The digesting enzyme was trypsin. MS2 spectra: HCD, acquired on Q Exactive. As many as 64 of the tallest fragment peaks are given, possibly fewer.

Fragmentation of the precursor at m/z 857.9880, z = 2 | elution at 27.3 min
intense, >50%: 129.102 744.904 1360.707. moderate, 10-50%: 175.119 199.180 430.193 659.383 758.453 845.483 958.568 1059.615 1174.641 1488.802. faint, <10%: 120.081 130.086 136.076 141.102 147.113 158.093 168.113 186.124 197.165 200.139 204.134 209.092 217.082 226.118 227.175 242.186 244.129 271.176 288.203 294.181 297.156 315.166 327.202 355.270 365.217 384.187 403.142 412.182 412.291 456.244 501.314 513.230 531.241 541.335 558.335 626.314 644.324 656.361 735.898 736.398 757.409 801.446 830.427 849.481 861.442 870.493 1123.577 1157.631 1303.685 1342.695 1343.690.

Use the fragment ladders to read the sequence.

Precursor neutral mass is 1713.961 Da (m/z 857.9880, charge state 2+).

y ladder from the C-terminus, baseline water + proton = 19.018:
y1 175.119: +156.101 = R
y2 288.203: +113.084 = L/I
y4 501.314: +213.111 = tentatively G + R, or N + V, order unknown
y5 558.335: +57.021 = G
y6 659.383: +101.048 = T
y7 758.453: +99.070 = V
y8 845.483: +87.030 = S
y9 958.568: +113.085 = L/I
y10 1059.615: +101.047 = T
y11 1174.641: +115.026 = D
y12 1303.685: +129.044 = E
y13 1360.707: +57.022 = G
y14 1488.802: +128.095 = K
Subtracting the last y ion from MH+: 226.17 = perhaps L/I + L/I

From a start of one proton (1.007), the b ions read from the N-terminal end:
b2 227.175: +226.168 = perhaps L/I + L/I
b3 355.270: +128.095 = K
b4 412.291: +57.021 = G
b5 541.335: +129.044 = E
b6 656.361: +115.026 = D
b7 757.409: +101.048 = T
b8 870.493: +113.084 = L/I
b ion 1157.631: +287.138 = tentatively M + R, or T + W, order unknown

Combined: [226.168]KGEDTLSVTG[213.111]LR. These steps give only the mass of each gap. I and L are not distinguished.

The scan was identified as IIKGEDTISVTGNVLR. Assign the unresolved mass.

226.168 = II (calculated 226.168)
213.111 = NV (calculated 213.111)
Peptide mass: 1713.962 Da (calculated).

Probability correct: 0.99
Matched peaks: 175.12 = y1, 288.20 = y2, 501.31 = y4, 558.34 = y5, 659.38 = y6, 758.45 = y7, 845.48 = y8, 958.57 = y9, 1059.62 = y10, 1174.64 = y11, 1303.69 = y12, 1360.71 = y13, 1488.80 = y14, 744.90 = y14²⁺, 801.45 = y15²⁺, 227.18 = b2, 355.27 = b3, 412.29 = b4, 541.34 = b5, 656.36 = b6, 757.41 = b7, 870.49 = b8, 1157.63 = b11, 158.09 = y1-NH3, 271.18 = y2-NH3, 1342.70 = y13-H2O, 1343.69 = y13-NH3, 735.90 = y14-H2O²⁺, 736.40 = y14-NH3²⁺, 199.18 = a2, 849.48 = precursor-NH3²⁺, 186.12 = KG internal, 217.08 = DT internal, 242.19 = IK internal, 297.16 = KGE-H2O internal, 315.17 = KGE internal, 327.20 = NVL internal, 403.14 = GEDT internal, 430.19 = KGED internal